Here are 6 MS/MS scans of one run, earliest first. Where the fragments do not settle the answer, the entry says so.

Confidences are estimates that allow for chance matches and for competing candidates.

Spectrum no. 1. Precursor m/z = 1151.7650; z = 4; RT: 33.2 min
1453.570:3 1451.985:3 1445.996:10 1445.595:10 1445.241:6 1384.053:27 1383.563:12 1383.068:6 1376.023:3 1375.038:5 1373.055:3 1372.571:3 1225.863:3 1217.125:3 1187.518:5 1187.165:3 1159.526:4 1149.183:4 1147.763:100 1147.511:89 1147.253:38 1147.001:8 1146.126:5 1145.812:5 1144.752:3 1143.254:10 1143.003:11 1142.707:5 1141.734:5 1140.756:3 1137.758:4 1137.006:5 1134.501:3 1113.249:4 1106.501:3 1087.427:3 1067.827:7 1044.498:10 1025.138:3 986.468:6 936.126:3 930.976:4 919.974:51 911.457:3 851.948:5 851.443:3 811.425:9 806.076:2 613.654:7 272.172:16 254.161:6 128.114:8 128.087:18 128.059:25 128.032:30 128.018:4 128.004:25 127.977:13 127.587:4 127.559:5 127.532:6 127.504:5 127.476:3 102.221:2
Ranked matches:
#1 RPSHGKHEDDEDEDEEEHQPRPDHPPQRPSRPEQQEPR at M+1	25%
#2 RPSHGKHEDDEDEDEEEHQ[Deamidated]PRPDHPPQRPSRPEQQEPR	20%
#3 RPSHGKHEDDEDEDEEEHQPR[Deamidated]PDHPPQRPSRPEQQEPR	10%
Measured neutral mass: 4603.031 Da (M+1 peak)
Labelled peaks, taking the likeliest candidate: 272.172 is y2 | 851.443 is y14^2 | 919.974 is y15^2 | 613.654 is y15^3 | 811.425 is y20^3 | 254.161 is b2 | 127.587 is b2^2 | 1044.498 is b9 | 1159.526 is b10 | 1383.068 is b23^2 | 911.457 is b8-H2O | 1147.253 is prec-NH3^4 | 851.948 is y14^2 13C | 1147.511 is prec-NH3^4 13C | 1147.763 is prec-NH3^4 13C2 | 1383.563 is b23^2 13C | 1384.053 is b23^2 13C2

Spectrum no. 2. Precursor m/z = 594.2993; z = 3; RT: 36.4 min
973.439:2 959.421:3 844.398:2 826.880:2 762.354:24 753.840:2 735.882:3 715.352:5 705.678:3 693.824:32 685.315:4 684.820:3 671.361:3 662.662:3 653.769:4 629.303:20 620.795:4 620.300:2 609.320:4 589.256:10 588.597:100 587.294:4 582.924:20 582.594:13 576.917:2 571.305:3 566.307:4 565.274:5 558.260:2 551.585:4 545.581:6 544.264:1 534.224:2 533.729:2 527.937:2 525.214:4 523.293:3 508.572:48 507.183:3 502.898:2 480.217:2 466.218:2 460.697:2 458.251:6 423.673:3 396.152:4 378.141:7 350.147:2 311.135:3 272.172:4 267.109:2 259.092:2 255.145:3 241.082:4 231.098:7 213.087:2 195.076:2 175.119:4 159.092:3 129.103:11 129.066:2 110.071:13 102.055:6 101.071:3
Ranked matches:
#1 QAQ[Ammonia-loss]ETVHQAQKETATK	25%
#2 Q[Ammonia-loss]AQETVHQAQKETATK	10%
Measured neutral mass: 1779.876 Da
Labelled peaks, taking the likeliest candidate: 571.305 is y10^2 | 671.361 is y12^2 | 735.882 is y13^2 | 527.937 is y14^3 | 311.135 is b3 | 129.103 is y1-H2O | 959.421 is b9-NH3 | 480.217 is b9-NH3^2 | 101.071 is a1 | 102.055 is Imm-E | 110.071 is Imm-H

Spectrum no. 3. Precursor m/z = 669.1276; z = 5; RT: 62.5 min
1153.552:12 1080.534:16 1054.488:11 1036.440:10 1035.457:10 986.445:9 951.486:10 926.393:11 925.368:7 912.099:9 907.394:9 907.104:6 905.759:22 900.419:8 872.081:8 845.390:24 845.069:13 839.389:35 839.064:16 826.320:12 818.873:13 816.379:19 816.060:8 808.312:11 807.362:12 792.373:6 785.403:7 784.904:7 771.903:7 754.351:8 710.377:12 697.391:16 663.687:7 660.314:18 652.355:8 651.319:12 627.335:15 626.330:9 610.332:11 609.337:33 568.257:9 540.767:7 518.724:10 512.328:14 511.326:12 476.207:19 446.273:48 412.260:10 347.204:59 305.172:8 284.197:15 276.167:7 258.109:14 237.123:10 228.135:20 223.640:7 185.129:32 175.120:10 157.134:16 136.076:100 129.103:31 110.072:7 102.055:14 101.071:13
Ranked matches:
#1 KVDEYGN[Deamidated]VEKQTDEYGNPVHAASVTYVATR	80%
Measured neutral mass: 3340.602 Da
Labelled peaks: 175.120 is y1 | 276.167 is y2 | 347.204 is y3 | 446.273 is y4 | 223.640 is y4^2 | 609.337 is y5 | 305.172 is y5^2 | 771.903 is y15^2 | 1035.457 is b9 | 754.351 is b13^2 | 818.873 is b14^2 | 792.373 is b21^3 | 101.071 is Imm-Q | 102.055 is Imm-E | 110.072 is Imm-H | 136.076 is Imm-Y

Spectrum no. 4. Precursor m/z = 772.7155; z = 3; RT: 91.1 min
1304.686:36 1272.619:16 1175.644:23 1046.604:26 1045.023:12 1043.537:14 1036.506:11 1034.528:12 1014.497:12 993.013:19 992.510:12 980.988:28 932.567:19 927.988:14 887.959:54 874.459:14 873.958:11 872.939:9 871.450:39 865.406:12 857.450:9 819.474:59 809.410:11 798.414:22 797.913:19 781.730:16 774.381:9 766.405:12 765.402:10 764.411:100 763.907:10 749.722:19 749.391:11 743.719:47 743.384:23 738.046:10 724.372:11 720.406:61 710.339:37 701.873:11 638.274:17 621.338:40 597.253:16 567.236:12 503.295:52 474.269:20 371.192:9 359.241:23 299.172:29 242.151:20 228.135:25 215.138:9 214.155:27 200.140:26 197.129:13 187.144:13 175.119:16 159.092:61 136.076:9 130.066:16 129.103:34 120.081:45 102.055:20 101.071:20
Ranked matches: unknown
Measured neutral mass: 2315.125 Da

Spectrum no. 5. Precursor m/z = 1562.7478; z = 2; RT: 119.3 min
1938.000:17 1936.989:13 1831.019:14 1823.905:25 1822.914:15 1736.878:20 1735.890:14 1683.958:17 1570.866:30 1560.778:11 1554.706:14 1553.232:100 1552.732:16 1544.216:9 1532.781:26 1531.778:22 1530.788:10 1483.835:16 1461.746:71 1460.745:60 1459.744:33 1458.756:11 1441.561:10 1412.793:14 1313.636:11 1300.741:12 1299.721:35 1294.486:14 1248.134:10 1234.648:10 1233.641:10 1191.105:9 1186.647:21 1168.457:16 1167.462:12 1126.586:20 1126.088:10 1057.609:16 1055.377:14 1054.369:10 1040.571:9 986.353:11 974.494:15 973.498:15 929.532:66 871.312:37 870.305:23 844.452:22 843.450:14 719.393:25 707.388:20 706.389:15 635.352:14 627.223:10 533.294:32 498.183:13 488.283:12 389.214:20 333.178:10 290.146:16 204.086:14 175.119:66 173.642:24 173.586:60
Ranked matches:
#1 SDESTESETEQAFLSAILEQPISVSIDAK	90%
Monoisotopic mass: 3123.4983 Da
Measured neutral mass: 3123.481 Da
Order taken from the database: S1-D2, E3-A12, P21-I22, S23-V24, S25-I26, D27-K29
Labelled peaks: 333.178 is y3 | 533.294 is y5 | 719.393 is y7 | 929.532 is y9 | 1057.609 is y10 | 1186.647 is y11 | 1299.721 is y12 | 1412.793 is y13 | 1483.835 is y14 | 1570.866 is y15 | 1683.958 is y16 | 1831.019 is y17 | 1461.746 is y27^2 | 1294.486 is b12 | 1441.561 is b13 | 1040.571 is y10-NH3

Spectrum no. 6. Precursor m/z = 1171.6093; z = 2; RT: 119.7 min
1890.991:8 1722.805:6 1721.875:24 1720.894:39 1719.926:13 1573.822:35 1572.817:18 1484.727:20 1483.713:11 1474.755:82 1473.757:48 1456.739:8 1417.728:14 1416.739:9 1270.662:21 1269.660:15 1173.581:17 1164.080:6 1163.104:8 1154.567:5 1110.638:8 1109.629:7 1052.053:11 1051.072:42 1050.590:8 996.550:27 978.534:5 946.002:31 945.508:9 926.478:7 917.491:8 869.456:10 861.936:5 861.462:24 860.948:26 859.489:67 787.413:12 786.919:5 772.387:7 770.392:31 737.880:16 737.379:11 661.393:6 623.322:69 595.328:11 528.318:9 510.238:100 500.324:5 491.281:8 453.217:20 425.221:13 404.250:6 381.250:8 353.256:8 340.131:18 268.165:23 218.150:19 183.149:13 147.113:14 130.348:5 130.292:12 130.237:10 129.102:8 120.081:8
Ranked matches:
#1 C[Pyro-carbamidomethyl]VPIGLFVGFC[Carbamidomethyl]IHPTGLSSVAK	70%
Measured neutral mass: 2341.204 Da
Labelled peaks: 147.113 is y1 | 218.150 is y2 | 404.250 is y4 | 491.281 is y5 | 661.393 is y7 | 859.489 is y9 | 996.550 is y10 | 1109.629 is y11 | 1269.660 is y12 | 1416.739 is y13 | 1473.757 is y14 | 737.379 is y14^2 | 1572.817 is y15 | 786.919 is y15^2 | 945.508 is y18^2 | 340.131 is b3 | 453.217 is b4 | 510.238 is b5 | 623.322 is b6 | 770.392 is b7 | 869.456 is b8 | 926.478 is b9 | 1483.713 is b13 | 129.102 is y1-H2O | 978.534 is y10-H2O | 1456.739 is y14-NH3 | 425.221 is a4 | 595.328 is a6 | 1163.104 is prec-NH3^2 | 268.165 is int PIG | 381.250 is int PIGL | 528.318 is int PIGLF | 120.081 is Imm-F | 737.880 is y14^2 13C | 1110.638 is y11 13C | 1270.662 is y12 13C | 1474.755 is y14 13C

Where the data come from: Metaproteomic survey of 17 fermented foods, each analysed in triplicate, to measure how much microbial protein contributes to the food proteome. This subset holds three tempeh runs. Bead-beating lysis in 5% SDS, S-Trap digestion with trypsin, 1 µg peptides on 75 cm PepMap C18 nanoLC, 140 min gradient, Orbitrap Exploris 480 DDA top-15. Recorded for this sample: material: tempeh; extract: SDS lysate, S-Trap tryptic peptides. Enzyme used for proteolysis: trypsin. For these measurements the instrument was Orbitrap Exploris 480 and fragmentation was done by HCD.